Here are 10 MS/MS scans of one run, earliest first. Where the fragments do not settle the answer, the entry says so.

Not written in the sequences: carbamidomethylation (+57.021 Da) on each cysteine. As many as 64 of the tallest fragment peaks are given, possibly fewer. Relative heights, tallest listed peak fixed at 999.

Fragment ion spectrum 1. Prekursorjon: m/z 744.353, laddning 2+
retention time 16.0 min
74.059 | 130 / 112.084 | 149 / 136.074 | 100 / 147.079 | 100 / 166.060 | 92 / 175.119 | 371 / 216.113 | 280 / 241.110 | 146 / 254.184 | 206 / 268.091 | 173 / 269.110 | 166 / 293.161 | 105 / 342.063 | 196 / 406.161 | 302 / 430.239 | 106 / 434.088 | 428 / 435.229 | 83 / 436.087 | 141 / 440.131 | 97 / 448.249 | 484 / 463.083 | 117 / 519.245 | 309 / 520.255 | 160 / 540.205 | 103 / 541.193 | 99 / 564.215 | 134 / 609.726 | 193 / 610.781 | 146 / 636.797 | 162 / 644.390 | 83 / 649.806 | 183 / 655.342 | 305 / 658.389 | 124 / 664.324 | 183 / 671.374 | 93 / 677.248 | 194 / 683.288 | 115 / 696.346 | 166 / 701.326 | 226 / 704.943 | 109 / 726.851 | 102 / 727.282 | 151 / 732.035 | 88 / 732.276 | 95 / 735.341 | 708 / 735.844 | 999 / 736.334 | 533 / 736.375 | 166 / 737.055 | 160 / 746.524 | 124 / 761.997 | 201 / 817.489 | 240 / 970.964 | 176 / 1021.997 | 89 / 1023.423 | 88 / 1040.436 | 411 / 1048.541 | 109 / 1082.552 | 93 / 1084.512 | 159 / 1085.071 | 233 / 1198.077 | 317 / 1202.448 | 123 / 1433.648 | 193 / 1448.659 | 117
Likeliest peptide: no reliable match

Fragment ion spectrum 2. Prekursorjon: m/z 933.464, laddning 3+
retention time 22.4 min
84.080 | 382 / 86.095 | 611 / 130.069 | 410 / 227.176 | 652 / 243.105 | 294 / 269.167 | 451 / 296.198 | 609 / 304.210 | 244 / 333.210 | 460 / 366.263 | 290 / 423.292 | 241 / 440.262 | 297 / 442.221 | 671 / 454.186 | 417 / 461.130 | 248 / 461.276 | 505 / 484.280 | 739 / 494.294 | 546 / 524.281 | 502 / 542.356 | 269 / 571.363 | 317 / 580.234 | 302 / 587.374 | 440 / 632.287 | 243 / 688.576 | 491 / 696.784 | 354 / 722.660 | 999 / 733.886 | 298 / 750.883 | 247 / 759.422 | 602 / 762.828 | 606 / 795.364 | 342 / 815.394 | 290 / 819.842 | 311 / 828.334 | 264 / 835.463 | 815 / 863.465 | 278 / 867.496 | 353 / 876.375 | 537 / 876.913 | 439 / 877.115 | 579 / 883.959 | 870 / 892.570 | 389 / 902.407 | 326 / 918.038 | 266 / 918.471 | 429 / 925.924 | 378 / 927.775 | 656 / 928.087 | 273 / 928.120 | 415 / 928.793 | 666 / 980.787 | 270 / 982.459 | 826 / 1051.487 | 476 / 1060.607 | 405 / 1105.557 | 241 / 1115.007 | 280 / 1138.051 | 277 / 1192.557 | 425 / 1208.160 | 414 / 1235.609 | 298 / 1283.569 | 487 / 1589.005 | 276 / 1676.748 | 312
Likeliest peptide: IIETLQHIVLN(deam)NQQDFHDDVSYR, doubtful; IIETLQHIVLNN(deam)QQDFHDDVSYR, doubtful; IIETLQHIVLNNQ(deam)QDFHDDVSYR, doubtful; IIETLQHIVLNNQQ(deam)DFHDDVSYR, doubtful
Annotated peaks (first sequence): 524.281 [y4] | 819.842 [y13^2] | 876.375 [y14^2] | 925.924 [y15^2] | 982.459 [y16^2] | 1115.007 [y18^2] | 227.176 [b2] | 835.463 [b7] | 759.422 [b13^2] | 1138.051 [b19^2] | 696.784 [y11-NH3^2] | 927.775 [p-NH3^3] | 86.095 [L/I immonium]

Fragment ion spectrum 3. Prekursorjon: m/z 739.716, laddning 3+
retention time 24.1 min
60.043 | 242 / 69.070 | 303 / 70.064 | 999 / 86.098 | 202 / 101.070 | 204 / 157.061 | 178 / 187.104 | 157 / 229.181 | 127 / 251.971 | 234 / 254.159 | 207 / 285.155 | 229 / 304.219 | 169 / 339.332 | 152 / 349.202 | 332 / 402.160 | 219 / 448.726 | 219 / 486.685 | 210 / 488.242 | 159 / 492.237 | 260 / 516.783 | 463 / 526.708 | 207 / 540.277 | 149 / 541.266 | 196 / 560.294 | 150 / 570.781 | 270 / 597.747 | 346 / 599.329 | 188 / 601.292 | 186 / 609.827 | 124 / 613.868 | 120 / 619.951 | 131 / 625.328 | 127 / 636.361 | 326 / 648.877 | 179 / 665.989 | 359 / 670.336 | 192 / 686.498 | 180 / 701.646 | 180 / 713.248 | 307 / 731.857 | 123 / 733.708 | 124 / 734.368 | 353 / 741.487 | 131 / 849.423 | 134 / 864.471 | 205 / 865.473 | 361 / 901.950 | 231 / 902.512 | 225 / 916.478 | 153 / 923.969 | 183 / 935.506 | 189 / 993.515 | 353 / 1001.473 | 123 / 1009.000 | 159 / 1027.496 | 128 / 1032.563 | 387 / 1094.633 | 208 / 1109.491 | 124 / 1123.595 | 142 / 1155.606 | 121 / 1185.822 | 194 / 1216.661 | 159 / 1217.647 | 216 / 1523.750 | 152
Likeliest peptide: RPTPFPMSSPSPALDFWKR, fairly confident
Calculated mass: 2216.1201 Da; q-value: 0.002
Annotated peaks: 636.361 [y4] | 864.471 [y6] | 935.506 [y7] | 1032.563 [y8] | 516.783 [y8^2] | 560.294 [y9^2] | 1216.661 [y10] | 254.159 [b2] | 599.329 [b5] | 1001.473 [b9] | 734.368 [y5-NH3] | 448.726 [b8-H2O^2] | 492.237 [b9-H2O^2] | 541.266 [b10-NH3^2] | 733.708 [p-H2O^3] | 540.277 [int. PTPFP] | 70.064 [P immonium] | 86.098 [L/I immonium]

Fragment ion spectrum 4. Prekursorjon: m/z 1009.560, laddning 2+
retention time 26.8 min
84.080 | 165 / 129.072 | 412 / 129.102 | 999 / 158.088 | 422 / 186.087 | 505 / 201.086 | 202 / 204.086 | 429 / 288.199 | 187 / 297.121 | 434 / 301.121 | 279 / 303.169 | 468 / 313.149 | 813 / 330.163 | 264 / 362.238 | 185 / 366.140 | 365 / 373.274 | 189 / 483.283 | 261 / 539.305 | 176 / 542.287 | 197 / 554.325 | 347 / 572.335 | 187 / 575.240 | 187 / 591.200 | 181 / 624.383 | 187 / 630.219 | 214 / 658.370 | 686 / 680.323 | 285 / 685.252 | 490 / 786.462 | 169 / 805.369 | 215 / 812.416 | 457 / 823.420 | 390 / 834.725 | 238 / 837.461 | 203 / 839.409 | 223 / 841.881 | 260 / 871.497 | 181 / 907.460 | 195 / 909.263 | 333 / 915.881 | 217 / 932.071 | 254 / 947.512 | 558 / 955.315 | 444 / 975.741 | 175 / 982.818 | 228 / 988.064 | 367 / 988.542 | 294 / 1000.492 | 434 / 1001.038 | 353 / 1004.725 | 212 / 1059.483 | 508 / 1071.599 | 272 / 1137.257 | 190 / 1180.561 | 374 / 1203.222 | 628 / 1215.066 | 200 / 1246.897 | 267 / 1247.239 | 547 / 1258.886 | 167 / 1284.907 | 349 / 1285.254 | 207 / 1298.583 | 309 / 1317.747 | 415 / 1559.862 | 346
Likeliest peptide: unassigned

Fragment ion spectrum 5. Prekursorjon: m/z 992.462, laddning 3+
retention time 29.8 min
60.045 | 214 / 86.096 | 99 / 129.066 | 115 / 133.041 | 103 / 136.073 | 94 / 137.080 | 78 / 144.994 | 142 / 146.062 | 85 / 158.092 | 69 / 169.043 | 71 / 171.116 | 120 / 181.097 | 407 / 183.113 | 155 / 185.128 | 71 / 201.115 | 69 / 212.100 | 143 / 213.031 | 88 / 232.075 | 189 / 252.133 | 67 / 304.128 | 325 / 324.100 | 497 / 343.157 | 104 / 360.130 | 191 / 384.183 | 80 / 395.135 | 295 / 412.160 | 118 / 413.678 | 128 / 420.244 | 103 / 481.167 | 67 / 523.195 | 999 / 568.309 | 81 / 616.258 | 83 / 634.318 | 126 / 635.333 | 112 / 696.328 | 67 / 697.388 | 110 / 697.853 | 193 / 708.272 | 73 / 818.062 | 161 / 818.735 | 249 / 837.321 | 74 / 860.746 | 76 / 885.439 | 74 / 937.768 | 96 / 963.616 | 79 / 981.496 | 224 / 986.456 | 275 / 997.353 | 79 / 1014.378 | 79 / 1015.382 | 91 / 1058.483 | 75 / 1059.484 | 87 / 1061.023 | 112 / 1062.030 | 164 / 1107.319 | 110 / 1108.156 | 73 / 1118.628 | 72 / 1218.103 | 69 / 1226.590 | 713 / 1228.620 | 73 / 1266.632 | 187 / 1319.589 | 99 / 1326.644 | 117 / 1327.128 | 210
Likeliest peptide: YCAQPSFCPNELLQPLHDLAAEASSR selected as M+1, leaning
Annotated peaks: 1266.632 [y12] | 697.853 [y13^2] | 1061.023 [y19^2] | 1226.590 [y22^2] | 860.746 [y23^3] | 324.100 [b2] | 395.135 [b3] | 523.195 [b4] | 1014.378 [b8] | 158.092 [y1-NH3] | 837.321 [b7-NH3] | 997.353 [b8-NH3] | 986.456 [p-NH3^3] | 360.130 [int. CAQ] | 384.183 [int. AQPS] | 60.045 [S immonium] | 86.096 [L/I immonium] | 133.041 [C(cam) immonium] | 136.073 [Y immonium] | 1015.382 [b8 M+1]

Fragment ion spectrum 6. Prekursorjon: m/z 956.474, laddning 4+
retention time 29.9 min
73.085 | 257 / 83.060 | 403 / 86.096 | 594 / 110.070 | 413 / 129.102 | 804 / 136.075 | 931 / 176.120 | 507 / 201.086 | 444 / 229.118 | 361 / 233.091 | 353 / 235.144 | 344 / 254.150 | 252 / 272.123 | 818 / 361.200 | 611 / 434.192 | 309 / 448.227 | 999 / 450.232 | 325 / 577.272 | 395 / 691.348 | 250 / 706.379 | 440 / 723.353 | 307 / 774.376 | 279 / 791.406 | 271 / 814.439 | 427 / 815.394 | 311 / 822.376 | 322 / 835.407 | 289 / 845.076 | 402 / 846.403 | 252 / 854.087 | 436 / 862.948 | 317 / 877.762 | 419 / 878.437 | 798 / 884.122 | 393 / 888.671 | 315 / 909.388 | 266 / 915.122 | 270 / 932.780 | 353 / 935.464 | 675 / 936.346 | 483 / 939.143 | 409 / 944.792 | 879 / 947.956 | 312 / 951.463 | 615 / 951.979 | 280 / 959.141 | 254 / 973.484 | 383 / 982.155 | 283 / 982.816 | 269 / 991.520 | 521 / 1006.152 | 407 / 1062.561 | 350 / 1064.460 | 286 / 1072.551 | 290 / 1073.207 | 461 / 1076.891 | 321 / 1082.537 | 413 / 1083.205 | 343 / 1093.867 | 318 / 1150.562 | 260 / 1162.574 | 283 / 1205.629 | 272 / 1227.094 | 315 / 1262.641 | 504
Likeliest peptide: AEKSEEYAEQLHVQ(deam)LADKDLYVAEALSTLESWR, doubtful; AEKSEEYAEQ(deam)LHVQLADKDLYVAEALSTLESWR, doubtful; AEKSEEYAEQLHVQLADKDLYVAEALSTLESWR selected as M+1, doubtful
Annotated peaks (first sequence): 361.200 [y2] | 448.227 [y3] | 577.272 [y4] | 791.406 [y6] | 878.437 [y7] | 991.520 [y8] | 1062.561 [y9] | 1262.641 [y11] | 201.086 [b2] | 822.376 [b14^2] | 944.792 [b25^3] | 774.376 [y6-NH3] | 951.979 [p-H2O^4] | 272.123 [int. AEA] | 86.096 [L/I immonium] | 110.070 [H immonium] | 136.075 [Y immonium]

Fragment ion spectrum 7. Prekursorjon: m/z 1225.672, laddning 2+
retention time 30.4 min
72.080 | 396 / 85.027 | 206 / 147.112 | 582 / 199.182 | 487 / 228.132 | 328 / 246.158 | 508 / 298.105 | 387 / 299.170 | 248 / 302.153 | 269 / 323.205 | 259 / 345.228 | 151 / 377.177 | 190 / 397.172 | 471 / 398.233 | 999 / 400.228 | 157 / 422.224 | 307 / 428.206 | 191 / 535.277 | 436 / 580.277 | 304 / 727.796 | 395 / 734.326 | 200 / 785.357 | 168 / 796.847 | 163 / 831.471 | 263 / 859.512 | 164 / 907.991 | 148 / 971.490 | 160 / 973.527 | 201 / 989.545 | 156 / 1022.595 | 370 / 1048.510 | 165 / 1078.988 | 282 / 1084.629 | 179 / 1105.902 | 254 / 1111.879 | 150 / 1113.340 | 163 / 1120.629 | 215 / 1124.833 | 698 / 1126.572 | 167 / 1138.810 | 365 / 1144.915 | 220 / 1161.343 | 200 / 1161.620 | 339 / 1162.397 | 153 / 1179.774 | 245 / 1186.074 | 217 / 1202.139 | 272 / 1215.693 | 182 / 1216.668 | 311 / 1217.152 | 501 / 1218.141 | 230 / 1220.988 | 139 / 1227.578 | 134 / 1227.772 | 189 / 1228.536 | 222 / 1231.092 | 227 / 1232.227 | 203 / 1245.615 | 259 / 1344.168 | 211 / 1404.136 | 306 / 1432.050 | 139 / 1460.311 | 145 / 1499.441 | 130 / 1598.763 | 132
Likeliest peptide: no confident match

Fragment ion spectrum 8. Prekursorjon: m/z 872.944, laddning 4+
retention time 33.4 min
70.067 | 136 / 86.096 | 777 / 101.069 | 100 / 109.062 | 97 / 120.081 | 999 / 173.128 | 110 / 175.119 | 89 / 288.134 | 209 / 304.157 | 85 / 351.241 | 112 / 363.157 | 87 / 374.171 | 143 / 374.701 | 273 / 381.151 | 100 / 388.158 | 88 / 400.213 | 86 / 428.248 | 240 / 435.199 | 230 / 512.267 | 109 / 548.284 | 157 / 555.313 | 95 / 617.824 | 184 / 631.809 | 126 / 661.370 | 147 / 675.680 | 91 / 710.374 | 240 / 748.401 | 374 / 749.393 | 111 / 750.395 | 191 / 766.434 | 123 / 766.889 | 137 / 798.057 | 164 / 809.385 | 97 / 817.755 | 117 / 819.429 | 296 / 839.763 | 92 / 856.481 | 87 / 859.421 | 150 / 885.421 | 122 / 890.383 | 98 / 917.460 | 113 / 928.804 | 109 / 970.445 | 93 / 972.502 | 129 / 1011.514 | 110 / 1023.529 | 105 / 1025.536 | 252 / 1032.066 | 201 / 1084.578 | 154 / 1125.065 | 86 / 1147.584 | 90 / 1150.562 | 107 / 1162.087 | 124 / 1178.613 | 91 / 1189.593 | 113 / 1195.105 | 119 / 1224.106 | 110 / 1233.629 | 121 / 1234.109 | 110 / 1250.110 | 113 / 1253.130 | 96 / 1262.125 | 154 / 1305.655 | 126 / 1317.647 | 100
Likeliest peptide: KLADLCTGLQGFLIFHSFGGGTGSGFASLLMER selected as M+1, leaning; KLADLCTGLQ(deam)GFLIFHSFGGGTGSGFASLLMER, doubtful
Protein's organism: Equus caballus
Annotated peaks (first sequence): 175.119 [y1] | 304.157 [y2] | 435.199 [y3] | 548.284 [y4] | 661.370 [y5] | 748.401 [y6] | 374.701 [y6^2] | 819.429 [y7] | 1023.529 [y9] | 512.267 [y9^2] | 428.248 [b4] | 859.421 [b8] | 972.502 [b9] | 1189.593 [b23^2] | 1150.562 [y11-NH3] | 970.445 [y19-H2O^2] | 1250.110 [y24-NH3^2] | 1224.106 [b24-H2O^2] | 1253.130 [b25-NH3^2] | 374.171 [int. LME] | 86.096 [L/I immonium] | 101.069 [Q immonium] | 120.081 [F immonium]

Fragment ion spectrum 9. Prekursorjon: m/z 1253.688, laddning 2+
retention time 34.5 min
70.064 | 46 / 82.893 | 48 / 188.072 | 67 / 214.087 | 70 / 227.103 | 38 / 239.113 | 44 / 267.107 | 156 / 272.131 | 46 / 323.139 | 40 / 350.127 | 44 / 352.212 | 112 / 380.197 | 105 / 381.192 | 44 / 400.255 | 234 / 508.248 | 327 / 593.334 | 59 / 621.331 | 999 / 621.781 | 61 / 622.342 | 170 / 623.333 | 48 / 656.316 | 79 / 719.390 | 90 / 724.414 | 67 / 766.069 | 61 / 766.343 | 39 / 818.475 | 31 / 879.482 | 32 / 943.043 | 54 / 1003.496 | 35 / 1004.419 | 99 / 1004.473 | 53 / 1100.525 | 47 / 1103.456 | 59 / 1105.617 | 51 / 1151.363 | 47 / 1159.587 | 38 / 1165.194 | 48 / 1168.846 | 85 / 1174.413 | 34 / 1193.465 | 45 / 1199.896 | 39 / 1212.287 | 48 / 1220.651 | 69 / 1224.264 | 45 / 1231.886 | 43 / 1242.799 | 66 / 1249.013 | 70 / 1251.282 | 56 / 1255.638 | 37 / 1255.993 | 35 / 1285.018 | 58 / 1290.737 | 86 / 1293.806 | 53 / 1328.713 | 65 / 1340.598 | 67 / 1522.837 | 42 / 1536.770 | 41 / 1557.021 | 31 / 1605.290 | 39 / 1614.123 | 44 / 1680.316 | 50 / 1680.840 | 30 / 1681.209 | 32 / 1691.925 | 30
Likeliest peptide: unidentified

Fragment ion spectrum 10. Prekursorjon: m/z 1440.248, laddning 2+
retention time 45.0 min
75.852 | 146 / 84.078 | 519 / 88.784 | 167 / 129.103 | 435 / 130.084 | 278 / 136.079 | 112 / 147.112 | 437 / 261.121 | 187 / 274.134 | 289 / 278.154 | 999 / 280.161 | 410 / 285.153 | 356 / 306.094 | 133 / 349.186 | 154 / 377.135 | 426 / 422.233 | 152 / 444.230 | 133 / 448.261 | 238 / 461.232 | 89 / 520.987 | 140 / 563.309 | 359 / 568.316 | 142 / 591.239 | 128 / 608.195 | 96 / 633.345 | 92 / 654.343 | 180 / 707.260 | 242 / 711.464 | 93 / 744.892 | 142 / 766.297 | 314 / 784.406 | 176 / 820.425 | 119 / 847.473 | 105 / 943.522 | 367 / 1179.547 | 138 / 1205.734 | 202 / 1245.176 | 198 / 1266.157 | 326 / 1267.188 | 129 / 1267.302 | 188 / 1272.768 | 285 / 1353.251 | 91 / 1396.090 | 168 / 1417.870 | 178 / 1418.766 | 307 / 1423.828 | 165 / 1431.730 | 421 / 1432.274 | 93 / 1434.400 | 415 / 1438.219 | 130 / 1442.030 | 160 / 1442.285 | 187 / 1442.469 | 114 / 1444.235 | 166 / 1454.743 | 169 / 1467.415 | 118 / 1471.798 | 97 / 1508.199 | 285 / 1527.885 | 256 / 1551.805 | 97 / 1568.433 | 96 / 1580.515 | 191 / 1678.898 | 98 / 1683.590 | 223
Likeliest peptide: (carb)-MMACAVIFETRPALALITTIANVAMK, doubtful
Annotated peaks: 147.112 [y1] | 278.154 [y2] | 349.186 [y3] | 448.261 [y4] | 633.345 [y6] | 847.473 [y8] | 1353.251 [y25^2] | 306.094 [b2] | 377.135 [b3] | 608.195 [b5] | 707.260 [b6] | 1266.157 [b23^2] | 129.103 [y1-H2O] | 1431.730 [p-NH3^2] | 444.230 [int. CAVI]

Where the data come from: Cleaved with trypsin. The method of fragmentation was CID.